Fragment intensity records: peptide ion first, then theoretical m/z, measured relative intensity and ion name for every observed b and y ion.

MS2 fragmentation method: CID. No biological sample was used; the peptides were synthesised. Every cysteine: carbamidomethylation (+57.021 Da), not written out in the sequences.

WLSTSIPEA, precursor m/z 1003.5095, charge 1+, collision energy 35
300.171:10 (b(2))
316.150:10 (y(3))
387.203:7 (b(3))
429.234:6 (y(4))
488.250:5 (b(4))
516.266:5 (y(5))
575.282:10 (b(5))
617.314:5 (y(6))
688.366:100 (b(6))
704.346:4 (y(7))
785.419:2 (b(7))
817.430:1 (y(8))
914.462:8 (b(8))

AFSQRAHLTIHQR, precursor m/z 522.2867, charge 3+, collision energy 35
152.092:2 (y(2)^2)
175.119:6 (y(1))
219.113:5 (b(2))
220.622:3 (y(3)^2)
277.164:2 (y(4)^2)
295.656:1 (b(5)^2)
303.178:9 (y(2))
306.145:1 (b(3))
327.688:3 (y(5)^2)
331.174:2 (b(6)^2)
384.230:13 (y(6)^2)
399.704:21 (b(7)^2)
434.203:4 (b(4))
440.236:21 (y(3))
452.759:5 (y(7)^2)
456.246:38 (b(8)^2)
488.278:23 (y(8)^2)
506.770:29 (b(9)^2)
553.320:19 (y(4))
563.312:6 (b(10)^2)
566.328:3 (y(9)^2)
590.305:4 (b(5))
630.358:17 (y(10)^2)
631.841:7 (b(11)^2)
654.368:40 (y(5))
661.342:10 (b(6))
673.874:100 (y(11)^2)
747.408:8 (y(12)^2)
767.452:14 (y(6))
798.401:15 (b(7))
904.511:1 (y(7))
911.485:2 (b(8))
975.548:1 (y(8))
1012.532:1 (b(9))
1125.616:1 (b(10))
1131.649:1 (y(9))
1262.675:1 (b(11))

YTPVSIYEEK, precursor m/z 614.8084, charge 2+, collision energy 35
265.118:13 (b(2))
276.155:1 (y(2))
341.176:1 (y(5)^2)
362.171:1 (b(3))
384.692:1 (y(6)^2)
405.198:1 (y(3))
434.227:1 (y(7)^2)
461.239:2 (b(4))
482.753:100 (y(8)^2)
533.277:1 (y(9)^2)
548.271:2 (b(5))
568.261:2 (y(4))
661.356:1 (b(6))
681.345:2 (y(5))
768.377:7 (y(6))
824.419:1 (b(7))
867.446:1 (y(7))
953.461:1 (b(8))
964.499:52 (y(8))
1065.546:1 (y(9))
1082.504:1 (b(9))

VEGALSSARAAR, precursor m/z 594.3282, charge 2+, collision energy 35
175.119:3 (y(1))
229.118:5 (b(2))
246.156:1 (y(2))
286.140:6 (b(3))
316.185:1 (y(6)^2)
317.193:4 (y(3))
357.177:3 (b(4))
359.701:2 (y(7)^2)
416.243:2 (y(8)^2)
436.235:1 (b(9)^2)
451.762:1 (y(9)^2)
470.261:2 (b(5))
471.754:5 (b(10)^2)
473.294:1 (y(4))
480.273:100 (y(10)^2)
507.272:1 (b(11)^2)
544.794:6 (y(11)^2)
557.293:1 (b(6))
631.363:2 (y(6))
644.325:1 (b(7))
715.362:1 (b(8))
718.395:5 (y(7))
831.480:2 (y(8))
871.463:4 (b(9))
902.517:1 (y(9))
942.500:16 (b(10))
959.538:2 (y(10))
1013.537:16 (b(11))
1088.581:1 (y(11))